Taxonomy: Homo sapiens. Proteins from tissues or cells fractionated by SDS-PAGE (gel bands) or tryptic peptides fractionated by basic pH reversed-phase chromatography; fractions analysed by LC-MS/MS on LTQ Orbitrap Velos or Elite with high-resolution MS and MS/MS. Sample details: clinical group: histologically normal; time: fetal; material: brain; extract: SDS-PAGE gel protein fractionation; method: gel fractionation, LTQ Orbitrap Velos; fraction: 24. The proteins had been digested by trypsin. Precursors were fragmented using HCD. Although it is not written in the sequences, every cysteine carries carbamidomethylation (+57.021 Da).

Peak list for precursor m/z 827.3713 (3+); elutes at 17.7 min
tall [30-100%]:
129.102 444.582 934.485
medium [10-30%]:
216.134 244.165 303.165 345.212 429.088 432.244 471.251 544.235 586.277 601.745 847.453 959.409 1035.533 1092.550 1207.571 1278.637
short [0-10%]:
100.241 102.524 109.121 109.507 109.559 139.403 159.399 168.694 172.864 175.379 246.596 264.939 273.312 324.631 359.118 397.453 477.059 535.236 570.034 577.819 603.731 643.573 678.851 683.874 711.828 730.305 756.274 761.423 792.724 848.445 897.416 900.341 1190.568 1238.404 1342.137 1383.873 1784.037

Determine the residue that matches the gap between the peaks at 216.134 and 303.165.
It works out to 87.031, which fits serine (S) (residue mass 87.032).

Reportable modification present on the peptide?
Yes. On the peptide: deamidation on N14.

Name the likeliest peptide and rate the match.
1. SKSPADSGNDQDAN(deam)GTSSSQLSTPK [secure, 99%]

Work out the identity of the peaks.
129.102 [y1-H2O], 216.134 [b2], 244.165 [y2], 303.165 [b3], 345.212 [y3], 359.118 [DQD internal], 432.244 [y4], 471.251 [b5], 535.236 [b11-H2O^2], 544.235 [b11^2], 586.277 [b6], 601.745 [b12^2], 847.453 [y8], 934.485 [y9], 959.409 [b10], 1035.533 [y10], 1092.550 [y11], 1190.568 [y12-NH3], 1207.571 [y12], 1278.637 [y13]

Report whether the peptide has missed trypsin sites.
1 missed, following K2.

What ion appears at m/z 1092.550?
The peak at m/z 1092.550 is the ion y11, which here means the last 11 residues (GTSSSQLSTPK), charge 1+.

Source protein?
Neuronal migration protein doublecortin (DCX, O43602), residues 304 to 328.

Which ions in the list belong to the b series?
b2, b3, b5, b6, b10, b11 and b12.